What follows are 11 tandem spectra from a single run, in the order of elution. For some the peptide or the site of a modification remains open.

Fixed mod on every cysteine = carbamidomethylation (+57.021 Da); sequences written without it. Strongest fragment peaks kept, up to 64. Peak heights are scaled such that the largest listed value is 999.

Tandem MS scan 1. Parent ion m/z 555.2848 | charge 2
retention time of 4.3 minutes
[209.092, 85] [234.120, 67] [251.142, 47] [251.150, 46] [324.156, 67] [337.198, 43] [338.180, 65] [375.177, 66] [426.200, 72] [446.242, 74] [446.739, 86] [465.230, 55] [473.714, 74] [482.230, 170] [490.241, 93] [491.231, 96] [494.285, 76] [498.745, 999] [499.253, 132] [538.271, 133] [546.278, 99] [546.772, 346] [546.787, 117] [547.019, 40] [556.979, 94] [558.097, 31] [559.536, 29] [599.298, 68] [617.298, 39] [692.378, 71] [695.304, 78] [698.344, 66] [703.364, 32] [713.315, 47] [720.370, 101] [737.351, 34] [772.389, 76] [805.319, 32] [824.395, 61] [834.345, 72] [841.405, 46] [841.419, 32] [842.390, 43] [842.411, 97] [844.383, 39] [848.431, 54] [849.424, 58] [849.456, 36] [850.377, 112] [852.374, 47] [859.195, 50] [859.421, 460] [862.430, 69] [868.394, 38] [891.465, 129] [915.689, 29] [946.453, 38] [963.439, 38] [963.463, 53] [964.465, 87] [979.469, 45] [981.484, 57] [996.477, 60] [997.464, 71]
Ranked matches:
1. LHSRPEQDK [0.99]
Share of listed intensity explained: 51%
From protein: Dynactin subunit 2 (DCTN2, Q13561)
Location: 209-217
Protein's organism: Homo sapiens
Stretches of unproven order: P5-E6
Identified fragments: b2+ at 251.150, b3+ at 338.180, b8-NH3++ at 473.714, b8++ at 482.230, y8-NH3++ at 490.241, b4+ at 494.285, y8++ at 498.745, p-H2O++ at 546.278, p-NH3++ at 546.772, a6+ at 692.378, b6+ at 720.370, y6+ at 772.389, y7-H2O+ at 841.419, y7-NH3+ at 842.390, b7+ at 848.431, y7+ at 859.421, b8+ at 963.463, y8-NH3+ at 979.469, y8+ at 996.477

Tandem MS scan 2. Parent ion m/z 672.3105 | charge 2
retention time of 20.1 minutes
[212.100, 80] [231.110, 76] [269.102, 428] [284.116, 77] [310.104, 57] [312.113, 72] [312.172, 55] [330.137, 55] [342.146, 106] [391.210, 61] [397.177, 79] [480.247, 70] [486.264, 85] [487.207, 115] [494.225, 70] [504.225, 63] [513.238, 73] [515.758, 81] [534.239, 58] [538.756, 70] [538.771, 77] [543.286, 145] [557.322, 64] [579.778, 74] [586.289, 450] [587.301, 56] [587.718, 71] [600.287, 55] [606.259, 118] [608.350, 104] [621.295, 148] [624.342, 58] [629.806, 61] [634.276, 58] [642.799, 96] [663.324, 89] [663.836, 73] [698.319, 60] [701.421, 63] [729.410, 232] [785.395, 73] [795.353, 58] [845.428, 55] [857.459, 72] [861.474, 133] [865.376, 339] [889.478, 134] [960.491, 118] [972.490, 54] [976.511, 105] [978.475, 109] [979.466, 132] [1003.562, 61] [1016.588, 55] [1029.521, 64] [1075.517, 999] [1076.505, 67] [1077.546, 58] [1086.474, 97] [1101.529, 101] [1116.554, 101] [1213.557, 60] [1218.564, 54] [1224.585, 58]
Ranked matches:
1. HMPITSAMQGDR [0.70]
Identified fragments: b2+ at 269.102, y3-NH3+ at 330.137, y5+ at 606.259, y8+ at 865.376, y9+ at 978.475, b9-H2O+ at 979.466, y10+ at 1075.517

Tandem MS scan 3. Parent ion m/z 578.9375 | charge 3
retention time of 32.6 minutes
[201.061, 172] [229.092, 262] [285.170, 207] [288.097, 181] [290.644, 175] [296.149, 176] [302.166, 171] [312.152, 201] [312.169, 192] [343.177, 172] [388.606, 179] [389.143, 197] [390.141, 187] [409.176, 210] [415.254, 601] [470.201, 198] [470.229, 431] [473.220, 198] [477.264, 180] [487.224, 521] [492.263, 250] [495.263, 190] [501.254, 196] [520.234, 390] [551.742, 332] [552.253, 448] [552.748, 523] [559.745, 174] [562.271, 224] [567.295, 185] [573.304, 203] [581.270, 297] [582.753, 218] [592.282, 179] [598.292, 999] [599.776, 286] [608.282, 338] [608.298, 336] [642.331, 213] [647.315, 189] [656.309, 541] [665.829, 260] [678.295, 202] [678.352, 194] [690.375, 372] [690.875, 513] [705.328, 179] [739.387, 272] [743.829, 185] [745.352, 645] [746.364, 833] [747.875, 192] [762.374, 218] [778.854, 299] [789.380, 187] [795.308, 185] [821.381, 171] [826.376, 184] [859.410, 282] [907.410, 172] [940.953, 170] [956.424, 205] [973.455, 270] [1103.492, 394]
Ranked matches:
1. W(diox)STIIENNFQEGHK [0.85]
Share of listed intensity explained: 38%
From protein: Interferon-induced GTP-binding protein Mx1 (MX1, P20591)
Location: 414-427
Protein's organism: Homo sapiens
Stretches of unproven order: W1-I4, E11-K14
Identified fragments: b2-H2O+ at 288.097, y5-H2O++ at 290.644, b3-H2O+ at 389.143, int(STII) at 415.254, y4+ at 470.229, y8++ at 487.224, b4+ at 520.234, y9++ at 551.742, y5-NH3+ at 581.270, y5+ at 598.292, y10-NH3++ at 599.776, y10++ at 608.298, y11-NH3++ at 656.309, y6+ at 745.352, b6+ at 762.374, y7+ at 859.410, y8-NH3+ at 956.424, y8+ at 973.455

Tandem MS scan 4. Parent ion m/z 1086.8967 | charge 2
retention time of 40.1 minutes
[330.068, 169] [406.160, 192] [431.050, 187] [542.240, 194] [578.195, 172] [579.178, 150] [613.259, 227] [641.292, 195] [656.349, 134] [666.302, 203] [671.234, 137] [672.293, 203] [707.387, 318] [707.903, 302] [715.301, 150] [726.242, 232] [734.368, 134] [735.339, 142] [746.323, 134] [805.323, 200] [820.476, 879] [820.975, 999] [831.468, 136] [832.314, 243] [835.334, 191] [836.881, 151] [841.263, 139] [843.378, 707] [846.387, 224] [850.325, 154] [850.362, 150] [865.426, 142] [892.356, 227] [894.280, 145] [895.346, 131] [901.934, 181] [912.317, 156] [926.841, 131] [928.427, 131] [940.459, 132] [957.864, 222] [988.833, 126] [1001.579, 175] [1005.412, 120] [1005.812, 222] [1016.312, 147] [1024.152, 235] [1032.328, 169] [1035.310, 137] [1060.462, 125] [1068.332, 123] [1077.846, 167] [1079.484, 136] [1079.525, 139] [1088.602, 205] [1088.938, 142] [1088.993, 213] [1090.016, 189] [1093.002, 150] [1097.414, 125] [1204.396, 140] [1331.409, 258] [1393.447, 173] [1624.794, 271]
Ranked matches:
1. YCEGSEDACEEPCFPSVH [0.75]
Identified fragments: y9-H2O++ at 542.240, b5-H2O+ at 579.178, b6+ at 726.242, y6+ at 746.323, y14++ at 832.314, b7+ at 841.263, y7+ at 843.378, b8-H2O+ at 894.280, b8+ at 912.317

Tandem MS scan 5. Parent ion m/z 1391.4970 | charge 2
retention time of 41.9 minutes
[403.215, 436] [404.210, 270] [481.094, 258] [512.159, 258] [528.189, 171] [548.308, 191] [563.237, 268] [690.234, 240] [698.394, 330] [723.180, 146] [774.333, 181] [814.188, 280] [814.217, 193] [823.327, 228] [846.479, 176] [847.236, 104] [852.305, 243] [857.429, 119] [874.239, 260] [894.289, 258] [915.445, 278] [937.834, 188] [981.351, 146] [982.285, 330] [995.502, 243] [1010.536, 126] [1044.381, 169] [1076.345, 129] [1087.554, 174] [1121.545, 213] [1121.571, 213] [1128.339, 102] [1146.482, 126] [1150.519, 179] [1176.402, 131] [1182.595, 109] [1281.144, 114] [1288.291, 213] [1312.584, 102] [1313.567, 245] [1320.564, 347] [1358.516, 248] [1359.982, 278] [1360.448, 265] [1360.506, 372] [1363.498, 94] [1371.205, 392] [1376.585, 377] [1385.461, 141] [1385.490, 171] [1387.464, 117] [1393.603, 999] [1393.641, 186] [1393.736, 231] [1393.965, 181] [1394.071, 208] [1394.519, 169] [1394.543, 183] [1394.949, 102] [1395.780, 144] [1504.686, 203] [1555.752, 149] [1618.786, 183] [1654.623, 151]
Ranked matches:
1. M(ox)DACCCSVGAAWGTEECEECPMR [0.75]
Identified fragments: y3+ at 403.215, y4+ at 563.237, b6+ at 814.188, y7+ at 981.351, b8-H2O+ at 982.285, b10+ at 1128.339, b12+ at 1385.461, y13+ at 1654.623

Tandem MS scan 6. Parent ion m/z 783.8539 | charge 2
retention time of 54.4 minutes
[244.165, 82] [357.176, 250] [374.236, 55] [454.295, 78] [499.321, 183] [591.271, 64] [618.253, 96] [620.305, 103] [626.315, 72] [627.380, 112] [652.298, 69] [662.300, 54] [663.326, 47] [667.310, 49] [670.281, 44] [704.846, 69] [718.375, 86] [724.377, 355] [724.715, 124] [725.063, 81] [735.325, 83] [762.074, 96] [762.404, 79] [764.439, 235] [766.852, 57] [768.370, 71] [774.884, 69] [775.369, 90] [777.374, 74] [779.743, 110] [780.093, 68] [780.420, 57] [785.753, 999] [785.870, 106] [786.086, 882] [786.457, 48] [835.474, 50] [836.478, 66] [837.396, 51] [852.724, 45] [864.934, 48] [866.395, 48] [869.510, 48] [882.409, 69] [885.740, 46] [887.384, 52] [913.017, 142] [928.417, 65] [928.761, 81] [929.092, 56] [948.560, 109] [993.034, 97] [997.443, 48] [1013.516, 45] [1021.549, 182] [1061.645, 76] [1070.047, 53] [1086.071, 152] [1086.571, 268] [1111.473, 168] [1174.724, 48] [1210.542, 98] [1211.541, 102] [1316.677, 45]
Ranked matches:
1. NEIVDNFDDMNLK [0.90]
Share of listed intensity explained: 13%
From protein: Eukaryotic initiation factor 4A-II (EIF4A2, Q14240)
Location: 29-41
Protein's organism: Homo sapiens
Stretches of unproven order: N1-I3, D5-N6, D9-M10, N11-K13
Identified fragments: b3+ at 357.176, y3+ at 374.236, y5+ at 620.305, b6-H2O+ at 667.310, y6+ at 735.325, y7+ at 882.409, y9+ at 1111.473, y10+ at 1210.542, y10+ isotope at 1211.541

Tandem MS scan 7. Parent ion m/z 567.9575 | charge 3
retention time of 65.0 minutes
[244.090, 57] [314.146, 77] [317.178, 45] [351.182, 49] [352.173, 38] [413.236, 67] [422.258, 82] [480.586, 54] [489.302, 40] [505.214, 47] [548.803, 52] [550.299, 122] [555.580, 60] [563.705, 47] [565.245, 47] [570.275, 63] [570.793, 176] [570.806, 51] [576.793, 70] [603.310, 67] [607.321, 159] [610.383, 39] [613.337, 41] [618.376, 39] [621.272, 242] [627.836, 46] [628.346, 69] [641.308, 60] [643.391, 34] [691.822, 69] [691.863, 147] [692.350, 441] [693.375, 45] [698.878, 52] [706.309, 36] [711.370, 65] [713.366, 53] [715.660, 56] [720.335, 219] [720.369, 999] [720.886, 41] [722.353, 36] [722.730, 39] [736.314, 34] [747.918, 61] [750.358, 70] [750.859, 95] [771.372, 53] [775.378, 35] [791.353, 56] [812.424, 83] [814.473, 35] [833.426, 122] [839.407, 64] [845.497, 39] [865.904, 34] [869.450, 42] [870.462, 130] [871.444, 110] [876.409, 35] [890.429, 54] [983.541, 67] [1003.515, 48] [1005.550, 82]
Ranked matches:
1. SGGPHGAGVLGLHLEGPF [0.90]
Share of listed intensity explained: 39%
From protein: N-acetylglucosamine-6-phosphate deacetylase (AMDHD2, Q9Y303)
Location: 129-146
Protein's organism: Homo sapiens
Stretches of unproven order: S1-G8, L14-E15, P17-F18
Identified fragments: b13++ at 570.793, b8+ at 621.272, b15++ at 691.863, y14-H2O++ at 693.375, b16-H2O++ at 711.370, b9+ at 720.335, b16++ at 720.369, y7+ at 812.424, b10+ at 833.426, y8+ at 869.450, b11+ at 890.429, b12+ at 1003.515

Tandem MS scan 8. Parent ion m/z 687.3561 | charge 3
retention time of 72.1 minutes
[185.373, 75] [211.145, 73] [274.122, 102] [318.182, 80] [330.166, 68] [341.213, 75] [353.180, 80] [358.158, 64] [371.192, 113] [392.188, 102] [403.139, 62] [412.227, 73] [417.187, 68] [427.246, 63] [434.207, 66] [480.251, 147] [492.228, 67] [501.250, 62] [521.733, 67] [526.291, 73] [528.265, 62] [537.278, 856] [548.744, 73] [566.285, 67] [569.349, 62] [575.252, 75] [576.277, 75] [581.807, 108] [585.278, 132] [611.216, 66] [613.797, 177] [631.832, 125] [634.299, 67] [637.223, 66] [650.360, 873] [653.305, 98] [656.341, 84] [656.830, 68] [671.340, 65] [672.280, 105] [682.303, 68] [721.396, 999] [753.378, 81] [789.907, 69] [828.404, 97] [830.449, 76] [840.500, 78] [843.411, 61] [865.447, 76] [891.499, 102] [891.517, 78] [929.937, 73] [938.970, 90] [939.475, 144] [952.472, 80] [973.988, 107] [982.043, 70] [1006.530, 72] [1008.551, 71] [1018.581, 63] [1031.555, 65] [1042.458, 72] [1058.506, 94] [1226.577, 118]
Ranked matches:
1. LAADLAHNFTDGLAIGASFR [0.99]
Share of listed intensity explained: 52%
From protein: Zinc transporter SLC39A7 (SLC39A7, Q92504)
Location: 323-342
Protein's organism: Homo sapiens
Stretches of unproven order: A2-D4, L5-A6, H7-T10, A17-R20
Identified fragments: b4-H2O+ at 353.180, b4+ at 371.192, y3-NH3+ at 392.188, y4+ at 480.251, y5+ at 537.278, b11-H2O++ at 576.277, b11++ at 585.278, b12++ at 613.797, y6+ at 650.360, y7+ at 721.396, y14++ at 753.378, y9+ at 891.499, y19++ at 973.988, y10+ at 1006.530, b12+ at 1226.577

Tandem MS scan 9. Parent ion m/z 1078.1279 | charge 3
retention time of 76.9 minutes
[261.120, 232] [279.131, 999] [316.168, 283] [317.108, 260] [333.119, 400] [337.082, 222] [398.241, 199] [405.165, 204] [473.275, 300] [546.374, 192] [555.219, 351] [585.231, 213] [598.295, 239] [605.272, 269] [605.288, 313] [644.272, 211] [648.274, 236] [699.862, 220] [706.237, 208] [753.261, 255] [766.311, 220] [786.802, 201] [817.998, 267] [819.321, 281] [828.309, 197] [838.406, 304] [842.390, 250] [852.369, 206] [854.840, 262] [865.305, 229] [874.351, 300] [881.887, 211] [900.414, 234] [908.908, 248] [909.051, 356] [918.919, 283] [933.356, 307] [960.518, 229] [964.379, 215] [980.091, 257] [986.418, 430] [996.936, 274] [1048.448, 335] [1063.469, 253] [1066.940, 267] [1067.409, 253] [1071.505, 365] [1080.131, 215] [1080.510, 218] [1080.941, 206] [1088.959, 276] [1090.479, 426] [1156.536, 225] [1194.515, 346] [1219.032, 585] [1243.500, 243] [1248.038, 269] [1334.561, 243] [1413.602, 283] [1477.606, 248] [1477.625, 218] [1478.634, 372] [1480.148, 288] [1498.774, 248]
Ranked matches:
1. AIMMASQSLMCGHQDVMVAGGMESMSNVPY [0.60]
Identified fragments: y2+ at 279.131, b3+ at 316.168, b6+ at 605.272, b28++ at 1477.625

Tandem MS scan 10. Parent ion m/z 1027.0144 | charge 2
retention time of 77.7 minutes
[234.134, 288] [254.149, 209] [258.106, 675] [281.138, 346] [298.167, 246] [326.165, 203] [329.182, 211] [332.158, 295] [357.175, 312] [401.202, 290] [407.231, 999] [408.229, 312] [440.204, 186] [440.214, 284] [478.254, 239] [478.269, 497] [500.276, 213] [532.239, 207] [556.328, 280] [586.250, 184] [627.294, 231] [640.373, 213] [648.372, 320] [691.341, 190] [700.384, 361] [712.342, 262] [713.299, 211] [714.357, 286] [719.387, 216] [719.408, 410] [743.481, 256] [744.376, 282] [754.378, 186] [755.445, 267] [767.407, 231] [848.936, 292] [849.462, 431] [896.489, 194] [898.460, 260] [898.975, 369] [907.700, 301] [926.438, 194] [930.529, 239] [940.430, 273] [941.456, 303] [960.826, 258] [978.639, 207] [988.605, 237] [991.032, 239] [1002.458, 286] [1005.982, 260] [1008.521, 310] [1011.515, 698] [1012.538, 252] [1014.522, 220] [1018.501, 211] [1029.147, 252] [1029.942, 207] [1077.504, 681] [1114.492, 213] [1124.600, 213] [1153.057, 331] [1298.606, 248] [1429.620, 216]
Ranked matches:
1. ADAVT(-h2o)LDGGFIYEAGLAPYK [0.20]
2. ADAVTLD(-h2o)GGFIYEAGLAPYK [0.20]
Identified fragments under the best match: int(AVT(-h2o)) at 254.149, b3+ at 258.106, a4+ at 329.182, int(APY) at 332.158, b4+ at 357.175, y3+ at 407.231, b5+ at 440.214, y4+ at 478.269, y6+ at 648.372, y7+ at 719.408, y16++ at 848.936, y17++ at 898.460, y9+ at 1011.515, p-NH3++ at 1018.501, y10+ at 1124.600

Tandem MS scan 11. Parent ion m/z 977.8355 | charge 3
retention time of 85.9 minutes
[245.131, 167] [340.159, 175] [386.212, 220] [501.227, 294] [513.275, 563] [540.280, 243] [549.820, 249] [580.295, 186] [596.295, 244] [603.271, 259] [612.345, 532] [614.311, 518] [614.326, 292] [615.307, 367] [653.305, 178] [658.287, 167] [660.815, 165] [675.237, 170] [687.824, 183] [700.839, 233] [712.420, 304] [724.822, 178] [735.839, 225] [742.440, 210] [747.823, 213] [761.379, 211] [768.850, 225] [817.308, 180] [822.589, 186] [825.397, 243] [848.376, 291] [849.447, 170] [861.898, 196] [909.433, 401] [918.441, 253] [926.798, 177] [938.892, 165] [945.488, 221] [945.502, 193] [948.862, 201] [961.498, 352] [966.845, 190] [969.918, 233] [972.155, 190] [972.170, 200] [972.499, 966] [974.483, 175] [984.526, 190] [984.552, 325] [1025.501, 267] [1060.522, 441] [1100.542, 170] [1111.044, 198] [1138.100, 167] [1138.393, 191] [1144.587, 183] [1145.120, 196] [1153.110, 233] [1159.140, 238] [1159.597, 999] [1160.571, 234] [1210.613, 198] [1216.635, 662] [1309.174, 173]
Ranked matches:
1. VGSAADIPINISETDLSLLTATVVPPSGR + a calcium ion in place of two protons (+37.947 Da) (site open) [0.40]
Identified fragments: b6+ at 501.227, y5+ at 513.275, b7-H2O+ at 596.295, y6+ at 612.345, b7+ at 614.311, p-NH3+++ at 972.155, y10+ at 984.552, y22++ at 1159.597, y25++ at 1309.174

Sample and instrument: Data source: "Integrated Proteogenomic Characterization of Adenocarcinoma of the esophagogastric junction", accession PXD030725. Sample species: Homo sapiens. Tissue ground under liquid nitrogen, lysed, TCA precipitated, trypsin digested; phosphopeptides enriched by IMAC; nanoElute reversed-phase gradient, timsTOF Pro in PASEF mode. The sample: material: esophagogastric junction tissue. The protease used was trypsin.